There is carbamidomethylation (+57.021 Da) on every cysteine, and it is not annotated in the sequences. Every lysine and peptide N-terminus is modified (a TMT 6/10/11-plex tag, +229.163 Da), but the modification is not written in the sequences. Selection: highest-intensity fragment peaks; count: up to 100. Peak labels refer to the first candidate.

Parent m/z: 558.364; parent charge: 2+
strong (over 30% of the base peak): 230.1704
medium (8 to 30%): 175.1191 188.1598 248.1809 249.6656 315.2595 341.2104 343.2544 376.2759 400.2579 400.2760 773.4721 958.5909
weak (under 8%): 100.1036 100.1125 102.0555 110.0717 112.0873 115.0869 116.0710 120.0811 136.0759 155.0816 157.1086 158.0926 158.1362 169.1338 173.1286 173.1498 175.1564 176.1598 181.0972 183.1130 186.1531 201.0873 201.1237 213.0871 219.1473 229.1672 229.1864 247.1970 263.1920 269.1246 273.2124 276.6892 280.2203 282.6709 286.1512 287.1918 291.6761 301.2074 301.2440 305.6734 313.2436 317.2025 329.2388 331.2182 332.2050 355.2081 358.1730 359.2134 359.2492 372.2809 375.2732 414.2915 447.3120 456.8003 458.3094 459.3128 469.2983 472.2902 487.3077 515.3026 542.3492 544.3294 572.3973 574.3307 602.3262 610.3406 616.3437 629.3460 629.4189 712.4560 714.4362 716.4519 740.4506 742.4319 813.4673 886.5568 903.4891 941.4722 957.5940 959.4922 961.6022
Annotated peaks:
230.1704	intact tag
315.2595	a(1)
343.2544	b(1)
359.2492	y(1)-NH3
372.2809	a(2)
376.2759	y(1)
400.2760	b(2)
459.3128	a(3)
469.2983	b(3)-H2O
487.3077	b(3)
544.3294	b(4)
572.3973	y(3)
629.4189	y(4)
712.4560	a(6)
716.4519	y(5)
740.4506	b(6)
773.4721	y(6)
Best candidate: IGSGPVK
How sure: 0.98
Modifications: only the fixed ones | Calculated monoisotopic mass: 1114.7116 Da | Backbone bonds with an ion: 5 of 6 | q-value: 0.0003 | Observed mass: 1114.713 Da | Order not fixed by the main ion series: P5-V6

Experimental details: The peptides come from proteins digested with trypsin. Mass spectrometer: Q Exactive HF. Fragmentation method: HCD.